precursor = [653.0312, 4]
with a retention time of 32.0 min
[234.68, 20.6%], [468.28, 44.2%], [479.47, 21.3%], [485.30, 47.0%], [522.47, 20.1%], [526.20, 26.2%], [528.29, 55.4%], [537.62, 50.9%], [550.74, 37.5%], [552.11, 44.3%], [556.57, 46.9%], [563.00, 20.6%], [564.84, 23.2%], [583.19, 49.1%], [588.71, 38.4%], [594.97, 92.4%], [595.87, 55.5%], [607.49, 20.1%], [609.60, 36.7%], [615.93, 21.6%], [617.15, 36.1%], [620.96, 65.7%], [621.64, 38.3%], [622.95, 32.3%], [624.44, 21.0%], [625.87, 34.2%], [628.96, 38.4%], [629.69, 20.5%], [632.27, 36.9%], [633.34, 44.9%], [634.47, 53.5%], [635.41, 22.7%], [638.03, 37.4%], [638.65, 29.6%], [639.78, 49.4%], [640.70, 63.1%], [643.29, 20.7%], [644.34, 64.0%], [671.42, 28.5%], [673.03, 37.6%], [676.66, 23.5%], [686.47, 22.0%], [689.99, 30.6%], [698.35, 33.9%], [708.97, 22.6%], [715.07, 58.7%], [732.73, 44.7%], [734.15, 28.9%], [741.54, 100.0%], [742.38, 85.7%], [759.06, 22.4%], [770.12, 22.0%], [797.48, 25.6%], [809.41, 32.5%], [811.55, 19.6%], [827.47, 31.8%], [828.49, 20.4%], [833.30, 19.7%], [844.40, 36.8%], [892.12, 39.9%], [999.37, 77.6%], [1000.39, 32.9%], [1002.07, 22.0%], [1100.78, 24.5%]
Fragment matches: y4 (468.28), y4^2 (234.68), y5 +D (583.19), y6 +D (698.35), y7 +E (827.47), y9 +GD (999.37), y10^2 +E (564.84), y11^2 +H (633.34), b4 (528.29), b9^2 (615.93), b10^2 +N (673.03), b11^2 +H (741.54), b14^2 +EGD (892.12), b16^3 +ED (676.66), y11-H2O^2 (624.44), b8^2 or b12^3 (537.62), y7+i (828.49), y9+i (1000.39)
ID: ERELEEC[Carbamidomethyl]QRNHEGDEDDGHVR 99%
Mods: carbamidomethylation on C7
Elemental formula: C101H157N37O43S
Monoisotopic mass: 2608.0957 Da
Error: +0.0 ppm
Intensity explained: 30%
Bond coverage: 9 of 20
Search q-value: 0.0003
Protein: E3 ubiquitin-protein ligase CHIP (STUB1, A0A8C0N702)
Residues: 174-194
Precursor neutral mass: 2608.096 Da
Residues whose order the peaks leave open: E1-L4, E5-R9, G13-D14, G18-R21

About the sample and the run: The biological source of the sample is Canis lupus familiaris. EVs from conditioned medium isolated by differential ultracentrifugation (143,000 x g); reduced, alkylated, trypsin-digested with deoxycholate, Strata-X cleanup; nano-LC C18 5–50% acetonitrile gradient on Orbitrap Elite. Conditions of this sample: strain: MDCK; material: extracellular vesicles from conditioned medium; medium: MEM with 5% exosome-depleted FBS; extract: ultracentrifugation pellet, tryptic digest. Proteolysis: trypsin. The instrument used was LTQ Orbitrap Elite. Expect fragment mass errors of up to 0.5 m/z.